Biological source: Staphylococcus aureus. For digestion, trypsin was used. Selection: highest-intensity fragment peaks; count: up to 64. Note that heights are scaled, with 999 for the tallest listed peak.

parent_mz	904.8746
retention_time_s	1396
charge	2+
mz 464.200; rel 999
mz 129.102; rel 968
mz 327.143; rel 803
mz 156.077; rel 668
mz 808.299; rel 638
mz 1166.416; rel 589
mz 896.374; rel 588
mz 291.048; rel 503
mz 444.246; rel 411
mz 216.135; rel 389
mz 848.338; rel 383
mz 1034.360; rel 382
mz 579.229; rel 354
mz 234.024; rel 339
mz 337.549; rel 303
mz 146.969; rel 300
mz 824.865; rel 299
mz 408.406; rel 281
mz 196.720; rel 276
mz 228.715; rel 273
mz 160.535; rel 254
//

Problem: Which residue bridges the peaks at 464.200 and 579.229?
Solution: That is a gap of 115.029, so it matches aspartate (D) (residue mass 115.027).

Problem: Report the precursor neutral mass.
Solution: From (m/z − 1.00728) × 2 we get 1807.735 Da.

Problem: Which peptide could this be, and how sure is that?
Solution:
1. ISKDAQDQDNDDHGGGH - near certain, 99%

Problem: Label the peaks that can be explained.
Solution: 464.200 is y5 | 327.143 is y4 | 156.077 is y1 | 808.299 is y8 | 1166.416 is y11 | 444.246 is b4 | 216.135 is internal SK | 848.338 is y16++ | 1034.360 is y10-NH3 | 579.229 is y6

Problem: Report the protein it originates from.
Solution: Probable quinol oxidase subunit 2 (qoxA, Q99V36), residues 350 to 366.

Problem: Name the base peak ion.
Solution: The signal at m/z 464.200 is annotated y5: the last 5 residues (HGGGH), charge 1+.

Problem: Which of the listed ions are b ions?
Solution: b4.

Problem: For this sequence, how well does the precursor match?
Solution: The theoretical value, m/z 904.8751, yields a relative error of -0.6 ppm.